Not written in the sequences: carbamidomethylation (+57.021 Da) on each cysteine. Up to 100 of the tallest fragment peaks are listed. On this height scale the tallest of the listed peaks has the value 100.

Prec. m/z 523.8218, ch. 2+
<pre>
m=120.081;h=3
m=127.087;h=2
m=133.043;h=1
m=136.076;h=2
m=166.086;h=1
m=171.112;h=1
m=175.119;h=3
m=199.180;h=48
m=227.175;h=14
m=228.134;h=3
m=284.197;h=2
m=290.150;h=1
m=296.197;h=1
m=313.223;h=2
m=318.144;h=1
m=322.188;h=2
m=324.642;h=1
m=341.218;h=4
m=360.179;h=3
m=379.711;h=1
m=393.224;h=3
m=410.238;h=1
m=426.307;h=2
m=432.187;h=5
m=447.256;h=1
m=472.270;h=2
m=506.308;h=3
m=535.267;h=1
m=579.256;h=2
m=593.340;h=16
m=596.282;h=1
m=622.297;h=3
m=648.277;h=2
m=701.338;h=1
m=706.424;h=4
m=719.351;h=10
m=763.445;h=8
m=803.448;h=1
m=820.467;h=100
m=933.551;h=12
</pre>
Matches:
1) LLGGLSLAFR - 0.99
Modified residues: none | Monoisotopic mass: 1045.6284 Da | Bonds covered: 9 of 9 | Protein: Protein crumbs homolog 2 (CRB2, Q5IJ48) | Protein positions: 892-901 | Species: Homo sapiens | Order not shown by the fragments: none
Assigned peaks:
immonium F 120.081
internal LG 171.112
y(1) 175.119
a(2) 199.180
b(2) 227.175
internal LGG 228.134
b(3) 284.197
a(4) 313.223
y(2) 322.188
b(4) 341.218
y(3) 393.224
y(4) 506.308
y(5) 593.340
y(6) 706.424
y(7) 763.445
y(8)-NH3 803.448
y(8) 820.467
y(9) 933.551

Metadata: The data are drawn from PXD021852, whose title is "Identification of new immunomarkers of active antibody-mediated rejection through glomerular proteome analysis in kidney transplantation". Material from Homo sapiens was analysed. The sample: material: laser-microdissected glomeruli from FFPE kidney allograft biopsy. Digestion: trypsin. The instrument used was Orbitrap Fusion Lumos.